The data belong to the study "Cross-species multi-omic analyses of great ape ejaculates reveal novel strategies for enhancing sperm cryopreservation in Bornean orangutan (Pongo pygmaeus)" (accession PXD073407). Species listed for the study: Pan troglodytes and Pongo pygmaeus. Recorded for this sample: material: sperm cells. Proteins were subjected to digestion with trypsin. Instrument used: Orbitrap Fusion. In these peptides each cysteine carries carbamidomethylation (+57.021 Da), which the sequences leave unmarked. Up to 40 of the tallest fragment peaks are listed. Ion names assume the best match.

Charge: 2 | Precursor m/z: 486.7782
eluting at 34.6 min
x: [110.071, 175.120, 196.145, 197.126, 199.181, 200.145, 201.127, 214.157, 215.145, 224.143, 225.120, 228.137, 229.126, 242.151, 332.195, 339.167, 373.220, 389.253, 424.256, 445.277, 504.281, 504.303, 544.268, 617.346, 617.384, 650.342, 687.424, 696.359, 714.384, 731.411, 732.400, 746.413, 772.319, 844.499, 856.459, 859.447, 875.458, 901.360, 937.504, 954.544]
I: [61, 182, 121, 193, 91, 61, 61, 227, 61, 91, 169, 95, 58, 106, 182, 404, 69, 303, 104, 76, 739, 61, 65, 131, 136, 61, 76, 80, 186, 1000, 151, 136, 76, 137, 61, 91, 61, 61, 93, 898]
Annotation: 175.120 = y1 +R | 389.253 = y3 +TL | 504.281 = y4 +D | 731.411 = y6 +NI | 844.499 = y7 +L | 242.151 = b2 +QL | 714.384 = y6-17 | 224.143 = b2-18 | 339.167 = b3-17 | 214.157 = a2 | 228.137 = int. LN
Candidates, best first: {"QLNIDTLR": "99%"}
PTMs: none; Theoretical neutral mass: 971.5400 Da; Precursor mass error: +1.9 ppm; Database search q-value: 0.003; From protein: T0048589 isoform 1 (CK820_G0013753, A0A6D2XND4); Species: Pan troglodytes; Residues whose order the peaks leave open: N3-I4, T6-L7